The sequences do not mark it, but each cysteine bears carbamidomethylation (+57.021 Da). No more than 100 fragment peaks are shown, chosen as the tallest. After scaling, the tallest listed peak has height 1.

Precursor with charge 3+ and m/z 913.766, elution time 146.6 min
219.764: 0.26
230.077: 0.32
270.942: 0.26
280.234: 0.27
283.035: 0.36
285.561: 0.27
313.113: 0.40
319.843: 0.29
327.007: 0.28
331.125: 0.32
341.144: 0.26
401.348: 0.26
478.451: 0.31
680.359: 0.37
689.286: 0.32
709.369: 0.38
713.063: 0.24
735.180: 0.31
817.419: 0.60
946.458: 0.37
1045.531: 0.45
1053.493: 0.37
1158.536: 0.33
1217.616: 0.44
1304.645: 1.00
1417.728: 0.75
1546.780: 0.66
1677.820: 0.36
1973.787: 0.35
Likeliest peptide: GVDNTFADELMELSTAVEHQEYIK (90%)
Modifications: none | Monoisotopic mass: 2738.2745 Da | Explained intensity: 61% | Bond coverage: 10 of 23 | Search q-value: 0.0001 | Protein's organism: Sparus aurata | Precursor neutral mass: 2738.276 Da
Assigned peaks:
230.077 → DN internal
313.113 → DNT-H2O internal
331.125 → DNT internal
680.359 → y5
709.369 → y12^2
817.419 → y6
946.458 → y7
1045.531 → y8
1053.493 → y18^2
1217.616 → y10
1304.645 → y11
1417.728 → y12
1546.780 → y13
1677.820 → y14

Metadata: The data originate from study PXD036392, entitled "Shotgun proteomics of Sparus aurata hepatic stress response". In terms of species, the sample is from Sparus aurata. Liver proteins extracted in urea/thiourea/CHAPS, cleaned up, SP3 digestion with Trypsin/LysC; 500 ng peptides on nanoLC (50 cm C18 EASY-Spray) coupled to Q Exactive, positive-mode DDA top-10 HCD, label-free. The sample: material: liver; trial: net handling; time: 45 days. The protease used was trypsin. The spectra were recorded on Q Exactive.